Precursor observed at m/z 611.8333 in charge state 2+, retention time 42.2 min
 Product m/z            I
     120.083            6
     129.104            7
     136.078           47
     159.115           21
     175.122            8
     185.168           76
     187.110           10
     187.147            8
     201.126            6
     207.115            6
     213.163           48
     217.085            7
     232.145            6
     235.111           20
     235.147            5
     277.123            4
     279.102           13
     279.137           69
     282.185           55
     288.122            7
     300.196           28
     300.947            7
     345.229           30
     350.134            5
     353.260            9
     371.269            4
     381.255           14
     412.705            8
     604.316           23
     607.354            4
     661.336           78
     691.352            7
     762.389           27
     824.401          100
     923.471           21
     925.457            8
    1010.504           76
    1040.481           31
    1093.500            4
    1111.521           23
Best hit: VLSVYGGSDIGR
Probability: 0.99
Formula: C53H87N15O18
Precursor error: +13.6 ppm
Share of listed intensity explained: 70%
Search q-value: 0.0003
Stretches of unproven order: V1-L2, G7-D9
Annotated peaks: y8 = 824.401; y7 = 661.336; a2 = 185.168; y10 = 1010.504; b3-H2O = 282.185; b2 = 213.163; imm Y = 136.078; y3 = 345.229; b3 = 300.196; y6 = 604.316; int(SV-CO) = 159.115; y9 = 923.471; b4-H2O = 381.255; int(SV) = 187.110; y8^2 = 412.705; y1 = 175.122; int(LS) = 201.126; y2 = 232.145

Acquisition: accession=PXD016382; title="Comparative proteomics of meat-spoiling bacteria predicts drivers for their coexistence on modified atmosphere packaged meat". enzyme=trypsin. Spectra were acquired by HCD fragmentation; the instrument was Q Exactive HF-X.